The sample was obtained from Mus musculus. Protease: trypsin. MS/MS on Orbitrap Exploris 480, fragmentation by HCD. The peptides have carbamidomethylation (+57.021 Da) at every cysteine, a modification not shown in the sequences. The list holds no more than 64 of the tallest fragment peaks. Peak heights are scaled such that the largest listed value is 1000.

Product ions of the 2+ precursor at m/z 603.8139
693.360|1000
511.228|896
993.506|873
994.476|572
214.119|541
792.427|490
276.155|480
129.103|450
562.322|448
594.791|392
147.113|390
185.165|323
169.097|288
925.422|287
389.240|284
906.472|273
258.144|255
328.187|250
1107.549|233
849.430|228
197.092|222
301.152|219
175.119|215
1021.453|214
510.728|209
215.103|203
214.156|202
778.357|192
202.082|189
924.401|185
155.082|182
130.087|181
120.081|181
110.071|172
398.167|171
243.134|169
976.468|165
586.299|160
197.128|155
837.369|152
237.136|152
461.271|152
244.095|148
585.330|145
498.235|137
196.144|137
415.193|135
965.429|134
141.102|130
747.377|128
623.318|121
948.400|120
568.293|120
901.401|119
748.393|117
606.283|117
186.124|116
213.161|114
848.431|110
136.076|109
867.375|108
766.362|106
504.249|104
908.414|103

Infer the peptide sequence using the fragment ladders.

Precursor m/z 603.8139, charge 2+, neutral mass 1205.613 Da.

From a start of water plus a proton (19.018), the y ions read from the C-terminal end:
y1 147.113: +128.095 = K
y 461.271: +314.158 = a mass that would fit K + W
y 562.322: +101.051 = T
y 693.360: +131.038 = M
y 792.427: +99.067 = V
y 906.472: +114.045 = N
y 993.506: +87.034 = S
y 1107.549: +114.043 = N
Last y ion to whole peptide (MH+): 99.07 = V

b series, N-terminal end first, starting from the mass of a proton (1.007):
b2 214.119: +213.112 = a mass that would fit G + R, or N + V
b3 301.152: +87.033 = S
b4 415.193: +114.041 = N

Partial sequence: VNSNVMT<gap 314.158>K.

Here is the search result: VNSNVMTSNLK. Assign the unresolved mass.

SNL accounts for the 314.158 gap (calc. 314.159).
Calculated mass 1205.607 Da; observed 1205.613 Da.

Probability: 0.99
Marked peaks: 693.360 (y6) | 993.506 (y9) | 214.119 (b2) | 792.427 (y7) | 129.103 (y1-H2O) | 562.322 (y5) | 147.113 (y1) | 906.472 (y8) | 1107.549 (y10) | 197.092 (b2-NH3) | 301.152 (b3) | 130.087 (y1-NH3) | 398.167 (b4-NH3) | 976.468 (y9-NH3) | 461.271 (y4) | 415.193 (b4) | 186.124 (a2)